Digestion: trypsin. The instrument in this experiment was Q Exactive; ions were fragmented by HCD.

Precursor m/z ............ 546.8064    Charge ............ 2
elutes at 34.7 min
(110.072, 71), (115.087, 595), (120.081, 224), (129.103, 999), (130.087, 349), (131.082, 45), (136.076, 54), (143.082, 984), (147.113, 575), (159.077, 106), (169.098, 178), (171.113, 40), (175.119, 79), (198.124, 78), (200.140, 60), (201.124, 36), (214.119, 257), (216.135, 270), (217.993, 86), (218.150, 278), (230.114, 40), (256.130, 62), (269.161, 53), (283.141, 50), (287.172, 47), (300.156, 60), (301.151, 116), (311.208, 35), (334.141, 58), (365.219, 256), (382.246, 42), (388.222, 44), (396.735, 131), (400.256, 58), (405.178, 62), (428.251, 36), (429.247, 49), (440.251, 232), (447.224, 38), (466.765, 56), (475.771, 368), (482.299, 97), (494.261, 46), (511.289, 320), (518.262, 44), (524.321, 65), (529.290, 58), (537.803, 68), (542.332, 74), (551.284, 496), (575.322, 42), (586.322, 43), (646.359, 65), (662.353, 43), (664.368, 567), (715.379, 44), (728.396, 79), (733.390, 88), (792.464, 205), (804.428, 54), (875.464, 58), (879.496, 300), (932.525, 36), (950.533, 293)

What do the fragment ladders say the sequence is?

The precursor sits at m/z 546.8064 with charge 2+, so the neutral mass is 1091.598 Da.

Start at 19.018 (water plus a proton) and follow the y series from the C-terminus:
y1 147.113: +128.095 = K
y2 218.150: +71.037 = A
y3 365.219: +147.069 = F
y4 494.261: +129.042 = E
y5 551.284: +57.023 = G
y6 664.368: +113.084 = L/I
y7 792.464: +128.096 = K
y8 879.496: +87.032 = S
y9 950.533: +71.037 = A
MH+ exceeds the last y ion by 142.07, corresponding to maybe A + A

b series, N-terminal residue first, counted from a proton (1.007):
b2 143.082: +142.075 = maybe A + A
b3 214.119: +71.037 = A
b4 301.151: +87.032 = S
b5 429.247: +128.096 = K
b6 542.332: +113.085 = L/I
b? 728.396: +186.064 = possibly W, or A + D, or E + G
b? 875.464: +147.068 = F
What remains between the final b ion and the whole peptide (MH+, less water)? 199.13 = possibly A + K

Sequence with mass gaps: [142.075]ASKLGEFAK. L is written for L/I.

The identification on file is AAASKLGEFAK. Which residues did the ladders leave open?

AA weighs 142.074, for the gap of 142.075.
Whole peptide: calculated 1091.598 Da, measured 1091.598.

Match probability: 0.99
Marked peaks:
129.103,y1-H2O
143.082,b2
115.087,a2
147.113,y1
664.368,y6
551.284,y5
475.771,y9++
130.087,y1-NH3
511.289,y10++
879.496,y8
950.533,y9
218.150,y2
216.135,internal-SK
214.119,b3
365.219,y3
440.251,y8++
120.081,imm(F)
792.464,y7
396.735,y7++
301.151,b4
159.077,internal-AS
728.396,b8
198.124,internal-SK-H2O
542.332,b6
537.803,prec-H2O++
646.359,y6-H2O
524.321,b6-H2O
405.178,internal-GEFA
200.140,y2-H2O
300.156,internal-LGE
334.141,internal-GEF
875.464,b9
400.256,internal-ASKL
466.765,y9-H2O++
269.161,internal-ASK-H2O
283.141,b4-H2O
429.247,b5
287.172,internal-ASK
494.261,y4
131.082,internal-AS-CO
388.222,y7-NH3++
230.114,internal-AAS
171.113,internal-LG
447.224,internal-LGEF
201.124,y2-NH3
932.525,y9-H2O
428.251,internal-KLGE